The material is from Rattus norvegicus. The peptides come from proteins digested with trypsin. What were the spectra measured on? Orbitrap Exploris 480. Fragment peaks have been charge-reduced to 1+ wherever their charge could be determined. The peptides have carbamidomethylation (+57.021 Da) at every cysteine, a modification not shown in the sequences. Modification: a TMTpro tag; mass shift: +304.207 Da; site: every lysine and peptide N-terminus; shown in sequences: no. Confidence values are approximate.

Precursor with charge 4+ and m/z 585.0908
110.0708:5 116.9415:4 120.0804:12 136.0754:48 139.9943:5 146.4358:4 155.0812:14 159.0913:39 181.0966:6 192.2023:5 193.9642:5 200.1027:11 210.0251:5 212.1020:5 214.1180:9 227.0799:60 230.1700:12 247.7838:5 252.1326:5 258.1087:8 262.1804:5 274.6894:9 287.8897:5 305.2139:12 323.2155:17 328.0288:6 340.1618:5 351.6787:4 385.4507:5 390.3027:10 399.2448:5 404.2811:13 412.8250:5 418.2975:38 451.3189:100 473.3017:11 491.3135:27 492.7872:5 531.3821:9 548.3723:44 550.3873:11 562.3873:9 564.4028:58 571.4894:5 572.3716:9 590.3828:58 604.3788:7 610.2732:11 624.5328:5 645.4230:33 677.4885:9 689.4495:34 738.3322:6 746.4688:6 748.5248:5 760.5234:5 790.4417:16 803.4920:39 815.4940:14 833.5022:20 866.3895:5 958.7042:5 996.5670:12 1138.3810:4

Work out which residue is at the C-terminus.
Lysine, i.e. K.

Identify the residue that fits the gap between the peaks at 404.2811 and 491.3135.
The difference is 87.0324, which corresponds to serine (S), residue mass 87.0320.

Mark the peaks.
451.3189 → y1 +K
564.4028 → y2 +L
677.4885 → y3 +L
748.5248 → y4 +A
404.2811 → b1 +V
491.3135 → b2 +S
590.3828 → b3 +V
689.4495 → b4 +V
803.4920 → b5 +N
473.3017 → b2-H2O
572.3716 → b3-H2O
562.3873 → a3
305.2139 → whole tag

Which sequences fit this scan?
1. VSVVNPTAQCTQALLK (99%)

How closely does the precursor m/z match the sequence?
Calculated m/z 585.0919 implies an error of -1.8 ppm.